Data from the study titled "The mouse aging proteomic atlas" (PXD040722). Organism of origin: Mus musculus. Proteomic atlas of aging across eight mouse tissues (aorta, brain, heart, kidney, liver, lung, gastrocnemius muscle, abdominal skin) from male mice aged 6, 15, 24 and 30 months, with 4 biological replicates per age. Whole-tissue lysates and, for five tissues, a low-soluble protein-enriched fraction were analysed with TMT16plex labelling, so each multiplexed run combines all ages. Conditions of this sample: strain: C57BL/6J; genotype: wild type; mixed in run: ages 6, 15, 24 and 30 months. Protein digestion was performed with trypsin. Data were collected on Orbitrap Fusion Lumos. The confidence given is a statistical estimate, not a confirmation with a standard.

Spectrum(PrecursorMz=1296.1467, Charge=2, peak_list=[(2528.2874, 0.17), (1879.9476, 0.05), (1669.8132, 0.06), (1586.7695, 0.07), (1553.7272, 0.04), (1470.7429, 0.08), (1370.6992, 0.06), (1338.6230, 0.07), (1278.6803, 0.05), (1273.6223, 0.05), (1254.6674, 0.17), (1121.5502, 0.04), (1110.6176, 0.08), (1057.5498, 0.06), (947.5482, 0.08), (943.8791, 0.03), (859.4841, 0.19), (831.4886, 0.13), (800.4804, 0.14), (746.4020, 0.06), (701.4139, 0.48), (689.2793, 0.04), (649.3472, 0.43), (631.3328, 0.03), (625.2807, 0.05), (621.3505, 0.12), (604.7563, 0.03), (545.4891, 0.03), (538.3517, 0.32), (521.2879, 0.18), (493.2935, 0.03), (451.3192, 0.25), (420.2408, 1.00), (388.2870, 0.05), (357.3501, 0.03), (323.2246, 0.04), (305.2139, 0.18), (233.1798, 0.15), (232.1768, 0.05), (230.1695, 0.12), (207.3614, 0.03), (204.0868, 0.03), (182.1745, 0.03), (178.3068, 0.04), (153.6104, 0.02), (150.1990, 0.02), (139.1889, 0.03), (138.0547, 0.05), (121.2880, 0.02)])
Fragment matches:
m/z 451.3192: y(1)
m/z 538.3517: y(2)
m/z 701.4139: y(3)
m/z 800.4804: y(4)
m/z 947.5482: y(5)
m/z 1110.6176: y(6)
m/z 1254.6674: y(8)
m/z 1470.7429: y(10)
m/z 420.2408: b(1)
m/z 521.2879: b(2)
m/z 649.3472: b(3)
m/z 746.4020: b(4)
m/z 859.4841: b(5)
m/z 1121.5502: b(7)
m/z 631.3328: b(3)-H2O
m/z 1057.5498: b(7)-CH4SO
m/z 1273.6223: b(9)-CH4SO
m/z 493.2935: a(2)
m/z 621.3505: a(3)
m/z 831.4886: a(5)
m/z 689.2793: PIM[+15.9949]DTD internal
m/z 305.2139: whole tag
Leading candidate: [+304.2071]-N[+0.9840]TQPIM[+15.9949]DTDGSYFVYSK[+304.2071]
How sure: 0.99
Other contenders: none in contention
Modified residues: a TMTpro tag on the N-terminus, deamidation on N1, oxidation on M6 and a TMTpro tag on K17
Molecular formula: C103[13C]14H177N21[15N]4O38S
Monoisotopic mass: 2590.2758 Da
Precursor error: +1.2 ppm
Explained intensity: 75%
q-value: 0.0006
Neutral mass: 2590.279 Da